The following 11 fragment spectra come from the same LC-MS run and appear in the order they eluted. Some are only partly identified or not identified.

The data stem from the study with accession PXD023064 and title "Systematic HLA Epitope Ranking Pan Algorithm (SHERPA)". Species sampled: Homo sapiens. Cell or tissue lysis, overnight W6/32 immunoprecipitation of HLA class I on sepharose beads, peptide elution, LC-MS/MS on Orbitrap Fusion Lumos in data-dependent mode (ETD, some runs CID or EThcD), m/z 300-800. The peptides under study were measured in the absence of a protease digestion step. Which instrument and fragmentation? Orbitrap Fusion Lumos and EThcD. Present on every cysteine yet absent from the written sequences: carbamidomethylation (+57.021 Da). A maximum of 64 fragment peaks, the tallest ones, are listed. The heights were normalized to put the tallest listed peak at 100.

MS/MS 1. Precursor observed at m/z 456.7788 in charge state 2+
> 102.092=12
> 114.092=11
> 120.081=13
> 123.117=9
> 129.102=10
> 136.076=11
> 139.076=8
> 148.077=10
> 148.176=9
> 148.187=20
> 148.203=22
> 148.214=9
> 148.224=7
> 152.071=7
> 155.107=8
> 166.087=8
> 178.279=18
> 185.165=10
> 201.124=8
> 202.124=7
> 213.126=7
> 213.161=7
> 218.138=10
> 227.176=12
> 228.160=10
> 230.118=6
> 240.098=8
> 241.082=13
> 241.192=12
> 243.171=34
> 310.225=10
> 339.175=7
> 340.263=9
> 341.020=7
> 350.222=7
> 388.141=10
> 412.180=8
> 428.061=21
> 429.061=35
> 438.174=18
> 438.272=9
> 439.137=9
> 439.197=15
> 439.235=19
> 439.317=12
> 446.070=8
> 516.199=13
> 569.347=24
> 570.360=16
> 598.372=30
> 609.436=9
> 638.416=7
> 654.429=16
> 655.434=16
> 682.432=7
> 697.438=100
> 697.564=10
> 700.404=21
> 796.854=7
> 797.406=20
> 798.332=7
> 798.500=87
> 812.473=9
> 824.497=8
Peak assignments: nothing assigned
Sequence: no peptide assigned
Neutral mass: 911.543 Da

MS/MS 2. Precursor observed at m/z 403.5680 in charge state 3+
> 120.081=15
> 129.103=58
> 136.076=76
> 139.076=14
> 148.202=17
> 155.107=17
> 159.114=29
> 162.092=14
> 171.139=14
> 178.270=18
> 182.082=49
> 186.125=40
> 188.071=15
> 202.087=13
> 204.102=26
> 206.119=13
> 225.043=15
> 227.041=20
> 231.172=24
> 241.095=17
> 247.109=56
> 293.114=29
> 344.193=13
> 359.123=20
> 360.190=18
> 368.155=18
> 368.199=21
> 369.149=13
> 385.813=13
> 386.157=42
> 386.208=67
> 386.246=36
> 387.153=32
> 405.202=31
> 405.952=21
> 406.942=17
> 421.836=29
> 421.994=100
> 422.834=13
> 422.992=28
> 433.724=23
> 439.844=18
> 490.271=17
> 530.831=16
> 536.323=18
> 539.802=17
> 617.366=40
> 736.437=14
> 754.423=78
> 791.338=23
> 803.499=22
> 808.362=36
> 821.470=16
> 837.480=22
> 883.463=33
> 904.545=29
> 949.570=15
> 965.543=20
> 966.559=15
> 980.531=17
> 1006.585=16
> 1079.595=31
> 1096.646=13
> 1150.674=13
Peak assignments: {"c9": 904.545, "a2": 159.114, "c8": 803.499, "y7": 837.480, "y4": 536.323, "z9": 1006.585, "c10 2+": 530.831, "z7": 821.470, "z8": 949.570, "F immonium": 120.081, "y6": 736.437}
Sequence: SVGKTSLITRF (uncertain)
Neutral mass: 1207.682 Da

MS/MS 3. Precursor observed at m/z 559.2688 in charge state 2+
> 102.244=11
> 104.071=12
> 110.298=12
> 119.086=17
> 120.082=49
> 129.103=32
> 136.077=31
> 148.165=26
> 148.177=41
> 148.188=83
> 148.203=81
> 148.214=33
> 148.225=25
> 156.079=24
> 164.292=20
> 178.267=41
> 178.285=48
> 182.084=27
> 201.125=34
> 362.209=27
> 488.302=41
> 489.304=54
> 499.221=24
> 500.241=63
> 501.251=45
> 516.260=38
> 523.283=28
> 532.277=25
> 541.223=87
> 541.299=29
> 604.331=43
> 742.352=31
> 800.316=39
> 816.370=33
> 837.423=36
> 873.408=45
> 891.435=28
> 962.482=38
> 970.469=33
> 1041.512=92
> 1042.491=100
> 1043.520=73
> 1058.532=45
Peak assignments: {"z5": 500.241, "F immonium": 120.082, "z5+H": 501.251, "z8": 873.408, "b9": 962.482, "y5": 516.260, "c7": 837.423, "a2": 201.125, "y9-H2O": 970.469, "y7": 742.352, "b8": 891.435, "y1": 156.079}
Sequence: EVFPEFAAAH (probable)
Share of listed intensity explained: 27%
Bonds covered: 6 of 9
Neutral mass: 1116.523 Da

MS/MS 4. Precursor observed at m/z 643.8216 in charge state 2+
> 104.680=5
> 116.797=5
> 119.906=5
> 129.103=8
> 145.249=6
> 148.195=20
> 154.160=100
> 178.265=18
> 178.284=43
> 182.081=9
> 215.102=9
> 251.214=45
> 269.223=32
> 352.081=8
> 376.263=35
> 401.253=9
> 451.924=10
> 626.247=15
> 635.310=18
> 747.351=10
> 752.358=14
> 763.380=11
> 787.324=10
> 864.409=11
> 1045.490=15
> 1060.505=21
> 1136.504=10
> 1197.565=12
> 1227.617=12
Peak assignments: nothing assigned
Sequence: unidentified
Neutral mass: 1285.629 Da

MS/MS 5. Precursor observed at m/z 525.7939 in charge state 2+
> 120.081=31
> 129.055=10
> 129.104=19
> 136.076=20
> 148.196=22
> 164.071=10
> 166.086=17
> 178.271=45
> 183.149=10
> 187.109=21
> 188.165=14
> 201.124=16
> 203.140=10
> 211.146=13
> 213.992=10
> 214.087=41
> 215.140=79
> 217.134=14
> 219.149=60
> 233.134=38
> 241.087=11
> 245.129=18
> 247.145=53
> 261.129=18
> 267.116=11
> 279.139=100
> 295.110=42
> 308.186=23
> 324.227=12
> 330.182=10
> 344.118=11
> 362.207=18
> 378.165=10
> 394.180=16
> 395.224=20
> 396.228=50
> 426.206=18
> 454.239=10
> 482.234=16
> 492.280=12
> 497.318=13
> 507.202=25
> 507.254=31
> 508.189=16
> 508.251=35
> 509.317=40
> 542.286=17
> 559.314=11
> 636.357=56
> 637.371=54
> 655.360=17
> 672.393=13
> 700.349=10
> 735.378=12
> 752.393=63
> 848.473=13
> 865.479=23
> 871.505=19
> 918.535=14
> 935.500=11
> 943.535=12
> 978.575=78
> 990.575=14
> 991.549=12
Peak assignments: {"c8": 978.575, "c6": 752.393, "c5": 637.371, "c3": 396.228, "c4": 509.317, "c7": 865.479, "c2-H": 308.186, "Y immonium": 136.076, "z8": 871.505, "y5-NH3": 542.286, "y6-NH3": 655.360, "y6": 672.393, "b7": 848.473, "b6": 735.378, "b4": 492.280, "b8-H2O": 943.535, "y5": 559.314, "y2": 203.140}
Sequence: YKSLQDIIA (secure)
Share of listed intensity explained: 31%
Bonds covered: 7 of 8
Neutral mass: 1049.573 Da

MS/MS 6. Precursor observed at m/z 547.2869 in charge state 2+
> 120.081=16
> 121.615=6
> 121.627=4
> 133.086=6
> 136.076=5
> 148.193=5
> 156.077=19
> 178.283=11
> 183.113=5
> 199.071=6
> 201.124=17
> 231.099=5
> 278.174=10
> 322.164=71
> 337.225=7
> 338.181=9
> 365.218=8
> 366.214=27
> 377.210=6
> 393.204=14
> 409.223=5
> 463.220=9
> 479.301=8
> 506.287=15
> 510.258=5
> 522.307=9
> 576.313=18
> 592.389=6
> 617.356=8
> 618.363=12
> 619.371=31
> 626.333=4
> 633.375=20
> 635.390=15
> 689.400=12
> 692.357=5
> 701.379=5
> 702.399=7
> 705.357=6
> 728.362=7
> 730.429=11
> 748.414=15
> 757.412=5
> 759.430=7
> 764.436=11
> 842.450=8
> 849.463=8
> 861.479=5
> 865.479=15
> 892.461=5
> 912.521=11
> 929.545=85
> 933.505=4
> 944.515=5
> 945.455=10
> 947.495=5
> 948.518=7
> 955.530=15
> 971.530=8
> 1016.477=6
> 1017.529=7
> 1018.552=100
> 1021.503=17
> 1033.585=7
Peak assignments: {"y3": 366.214, "y6": 633.375, "y1": 156.077, "F immonium": 120.081, "c9": 955.530, "z6+H": 618.363, "y7": 730.429, "y4": 479.301, "z6": 617.356, "c8": 842.450, "z9": 948.518, "b7": 728.362, "b2-H2O": 199.071, "z8": 861.479}
Sequence: ESFPGPIPLH (secure)
Share of listed intensity explained: 20%
Bonds covered: 8 of 9
Neutral mass: 1092.559 Da
Probably mixed in: EVTELLARY (2+), giving y3 409.223, y4 522.307, y5 635.390, y6 764.436, y7 865.479, b8 912.521

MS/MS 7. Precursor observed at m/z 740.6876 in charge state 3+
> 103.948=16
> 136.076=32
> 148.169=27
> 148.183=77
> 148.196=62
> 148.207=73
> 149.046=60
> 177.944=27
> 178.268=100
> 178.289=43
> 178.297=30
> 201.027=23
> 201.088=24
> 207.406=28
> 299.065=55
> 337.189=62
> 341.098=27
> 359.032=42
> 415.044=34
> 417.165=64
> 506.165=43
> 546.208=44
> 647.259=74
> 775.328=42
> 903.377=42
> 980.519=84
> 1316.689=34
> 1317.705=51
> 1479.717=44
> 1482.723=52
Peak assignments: nothing assigned
Sequence: no confident match
Neutral mass: 2219.041 Da

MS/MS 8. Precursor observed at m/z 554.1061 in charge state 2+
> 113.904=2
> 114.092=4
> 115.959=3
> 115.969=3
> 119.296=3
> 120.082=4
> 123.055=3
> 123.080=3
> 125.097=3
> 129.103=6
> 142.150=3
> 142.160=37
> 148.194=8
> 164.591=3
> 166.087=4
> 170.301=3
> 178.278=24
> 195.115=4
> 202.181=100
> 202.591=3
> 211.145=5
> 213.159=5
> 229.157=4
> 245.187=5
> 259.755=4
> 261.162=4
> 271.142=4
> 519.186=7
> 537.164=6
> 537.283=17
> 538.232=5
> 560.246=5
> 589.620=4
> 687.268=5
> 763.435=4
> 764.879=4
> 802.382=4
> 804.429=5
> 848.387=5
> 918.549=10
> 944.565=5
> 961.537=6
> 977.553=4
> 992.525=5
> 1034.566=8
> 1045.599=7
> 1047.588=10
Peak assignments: nothing assigned
Sequence: unknown
Neutral mass: 1106.198 Da

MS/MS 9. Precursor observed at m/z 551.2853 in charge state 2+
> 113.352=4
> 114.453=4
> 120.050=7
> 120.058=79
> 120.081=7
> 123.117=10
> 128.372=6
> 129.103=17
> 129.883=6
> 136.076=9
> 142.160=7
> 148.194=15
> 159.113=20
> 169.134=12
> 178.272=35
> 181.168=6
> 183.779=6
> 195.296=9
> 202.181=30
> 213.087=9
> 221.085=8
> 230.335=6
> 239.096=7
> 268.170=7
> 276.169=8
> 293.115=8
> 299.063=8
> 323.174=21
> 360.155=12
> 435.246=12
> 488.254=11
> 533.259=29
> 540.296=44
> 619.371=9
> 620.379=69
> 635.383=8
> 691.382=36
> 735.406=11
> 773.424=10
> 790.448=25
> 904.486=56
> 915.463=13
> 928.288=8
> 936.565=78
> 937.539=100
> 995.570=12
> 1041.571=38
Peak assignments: {"z4": 540.296, "c6": 691.382, "c7": 790.448, "a2": 159.113, "y7": 915.463, "b7": 773.424, "Y immonium": 136.076, "F immonium": 120.081}
Sequence: SVPDFKVFY (outside chance)
Neutral mass: 1100.556 Da

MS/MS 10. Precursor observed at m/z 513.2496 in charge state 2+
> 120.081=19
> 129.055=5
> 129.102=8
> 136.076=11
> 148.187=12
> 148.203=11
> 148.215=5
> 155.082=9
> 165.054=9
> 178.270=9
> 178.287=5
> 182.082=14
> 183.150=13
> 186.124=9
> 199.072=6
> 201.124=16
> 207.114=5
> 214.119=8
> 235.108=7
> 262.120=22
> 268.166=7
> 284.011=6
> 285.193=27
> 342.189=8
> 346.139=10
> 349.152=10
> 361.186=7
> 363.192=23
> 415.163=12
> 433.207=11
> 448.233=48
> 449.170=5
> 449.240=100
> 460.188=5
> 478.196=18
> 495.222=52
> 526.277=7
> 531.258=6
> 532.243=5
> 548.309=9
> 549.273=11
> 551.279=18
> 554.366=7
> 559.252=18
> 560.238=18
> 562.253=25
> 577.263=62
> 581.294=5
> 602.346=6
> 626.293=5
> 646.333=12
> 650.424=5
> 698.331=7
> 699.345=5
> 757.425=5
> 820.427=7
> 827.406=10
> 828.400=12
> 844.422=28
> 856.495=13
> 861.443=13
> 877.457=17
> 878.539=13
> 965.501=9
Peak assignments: {"y4": 449.240, "b5": 577.263, "c4": 495.222, "b8": 844.422, "internal-FN": 262.120, "F immonium": 120.081, "b5-NH3": 560.238, "b4": 478.196, "b5-H2O": 559.252, "y1": 182.082, "c8": 861.443, "z6": 646.333, "Y immonium": 136.076, "b3-H2O": 346.139, "internal-SFN": 349.152, "internal-PG": 155.082, "y5": 548.309, "internal-NV-CO": 186.124, "internal-NV": 214.119, "internal-PGL": 268.166, "internal-SF": 235.108, "internal-FNV": 361.186, "b2-H2O": 199.072, "b4-H2O": 460.188, "internal-SF-CO": 207.114}
Sequence: ESFNVPGLY (probable)
Share of listed intensity explained: 53%
Bonds covered: 4 of 8
Neutral mass: 1024.485 Da

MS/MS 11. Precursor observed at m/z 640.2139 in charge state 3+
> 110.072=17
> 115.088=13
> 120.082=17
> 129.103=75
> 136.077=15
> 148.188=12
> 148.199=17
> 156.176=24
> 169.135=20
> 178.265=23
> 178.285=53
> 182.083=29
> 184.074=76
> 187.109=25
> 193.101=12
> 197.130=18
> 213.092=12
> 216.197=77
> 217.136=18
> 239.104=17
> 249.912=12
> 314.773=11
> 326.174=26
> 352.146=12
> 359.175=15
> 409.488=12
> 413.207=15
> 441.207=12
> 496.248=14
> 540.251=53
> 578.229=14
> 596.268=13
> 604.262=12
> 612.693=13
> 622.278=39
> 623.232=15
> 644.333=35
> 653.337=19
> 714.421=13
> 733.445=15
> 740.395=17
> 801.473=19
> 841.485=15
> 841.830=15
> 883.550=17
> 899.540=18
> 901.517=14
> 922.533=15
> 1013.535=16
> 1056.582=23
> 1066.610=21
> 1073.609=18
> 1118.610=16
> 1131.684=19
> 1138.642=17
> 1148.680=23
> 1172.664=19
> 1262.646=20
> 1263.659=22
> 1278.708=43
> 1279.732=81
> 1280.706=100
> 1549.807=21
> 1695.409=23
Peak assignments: nothing assigned
Sequence: unidentified
Neutral mass: 1917.620 Da